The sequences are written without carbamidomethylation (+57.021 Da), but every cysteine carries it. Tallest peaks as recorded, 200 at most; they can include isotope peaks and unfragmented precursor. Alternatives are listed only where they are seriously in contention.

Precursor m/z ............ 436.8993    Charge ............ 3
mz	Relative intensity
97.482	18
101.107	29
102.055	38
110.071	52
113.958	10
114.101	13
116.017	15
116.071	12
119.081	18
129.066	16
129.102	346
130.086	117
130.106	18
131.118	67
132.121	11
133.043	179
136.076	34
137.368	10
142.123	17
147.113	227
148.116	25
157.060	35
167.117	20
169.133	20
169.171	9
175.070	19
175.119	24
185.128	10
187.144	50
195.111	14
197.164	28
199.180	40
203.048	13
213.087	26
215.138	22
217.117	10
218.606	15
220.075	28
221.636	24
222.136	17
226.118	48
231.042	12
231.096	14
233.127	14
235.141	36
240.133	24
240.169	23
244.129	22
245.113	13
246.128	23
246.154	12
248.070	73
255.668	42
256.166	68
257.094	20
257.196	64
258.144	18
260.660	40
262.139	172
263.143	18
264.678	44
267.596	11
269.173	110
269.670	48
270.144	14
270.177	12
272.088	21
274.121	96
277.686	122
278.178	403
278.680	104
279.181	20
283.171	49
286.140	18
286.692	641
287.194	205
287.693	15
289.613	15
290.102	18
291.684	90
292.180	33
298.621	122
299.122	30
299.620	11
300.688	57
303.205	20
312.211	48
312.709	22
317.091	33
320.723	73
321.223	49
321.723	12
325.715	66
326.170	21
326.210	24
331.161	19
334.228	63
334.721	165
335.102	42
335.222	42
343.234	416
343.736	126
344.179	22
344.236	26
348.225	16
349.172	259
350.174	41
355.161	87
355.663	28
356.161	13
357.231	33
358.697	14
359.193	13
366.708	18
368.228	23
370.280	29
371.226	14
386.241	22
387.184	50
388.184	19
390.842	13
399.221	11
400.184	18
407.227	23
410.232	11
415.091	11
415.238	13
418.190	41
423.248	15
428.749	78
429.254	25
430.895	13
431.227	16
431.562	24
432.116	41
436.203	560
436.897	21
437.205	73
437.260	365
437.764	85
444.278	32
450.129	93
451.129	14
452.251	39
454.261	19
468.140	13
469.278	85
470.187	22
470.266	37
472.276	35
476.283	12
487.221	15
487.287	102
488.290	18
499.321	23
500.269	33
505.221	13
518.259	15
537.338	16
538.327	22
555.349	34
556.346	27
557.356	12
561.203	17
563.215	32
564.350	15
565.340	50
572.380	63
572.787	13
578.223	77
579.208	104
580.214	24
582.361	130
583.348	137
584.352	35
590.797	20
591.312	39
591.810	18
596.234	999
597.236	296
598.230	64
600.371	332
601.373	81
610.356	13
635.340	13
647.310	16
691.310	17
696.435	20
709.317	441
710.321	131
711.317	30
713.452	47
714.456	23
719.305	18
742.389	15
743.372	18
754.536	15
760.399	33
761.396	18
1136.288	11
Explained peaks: y1 = 147.113; y2 = 262.139; y3 = 349.172; y4++ = 218.606; y5 = 596.234; y5++ = 298.621; y6 = 709.317; y6++ = 355.161; y10++ = 590.797; b2 = 257.196; b2++ = 129.102; b3 = 386.241; b4 = 487.287; b5 = 600.371; b5++ = 300.688; b6 = 713.452; b6++ = 357.231; y1-NH3 = 130.086; y2-H2O = 244.129; y2-NH3 = 245.113; y3-H2O = 331.161; y4-H2O = 418.190; y5-H2O = 578.223; y5-NH3 = 579.208; y5-H2O++ = 289.613; y6-H2O = 691.310; b2-NH3 = 240.169; b3-H2O = 368.228; b4-H2O = 469.278; b4-H2O++ = 235.141; b5-H2O = 582.361; b5-NH3 = 583.348; b5-H2O++ = 291.684; b6-NH3 = 696.435; b6-H2O++ = 348.225; b10-H2O++ = 572.787; a1 = 101.107; a5 = 572.380; prec-H2O+++ = 430.895; prec-NH3+++ = 431.227; prec+++ = 436.897; internal SS-H2O = 157.060; internal SS = 175.070; internal TI-CO = 187.144; internal ET-H2O = 213.087; internal TI = 215.138; internal CS-CO = 220.075; internal ET = 231.096; internal KE-H2O = 240.133; internal LC-CO = 246.128; internal CS = 248.070; internal KE = 258.144; internal SSD-H2O = 272.088; internal LC = 274.121; internal SSD = 290.102; internal CSS-H2O = 317.091; internal ETI-H2O = 326.170; internal CSS = 335.102; internal ETI = 344.179; internal KET = 359.193; internal CSSD = 450.129; internal KETI = 472.276; imm(E) = 102.055; imm(C(cam)) = 133.043; y1 13C = 148.116; y2 13C = 263.143; y5++ 13C = 299.122; y5++ 13C2 = 299.620; y3 13C = 350.174; y6++ 13C = 355.663; y6++ 13C2 = 356.161; prec-NH3+++ 13C = 431.562; internal CSSD 13C = 451.129; b4 13C = 488.290; y5-NH3 13C = 580.214; b5-NH3 13C = 584.352; y5 13C = 597.236; y5 13C2 = 598.230; b5 13C = 601.373; y6 13C = 710.321; y6 13C2 = 711.317; b6 13C = 714.456
Leading candidate: KKETILCSSDK
Posterior probability: 99%
Modifications: only the fixed ones; Formula: C54H97N15O20S; Bonds covered: 10 of 10; Protein match: Calsyntenin-1 (CLSTN1, O94985); Species: Homo sapiens; Precursor neutral mass: 1307.676 Da

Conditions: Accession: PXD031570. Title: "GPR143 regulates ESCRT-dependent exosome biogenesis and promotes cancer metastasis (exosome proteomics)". Organism: Homo sapiens. Sample conditions: strain: MCF7; material: exosomes. Spectra were acquired on Q Exactive.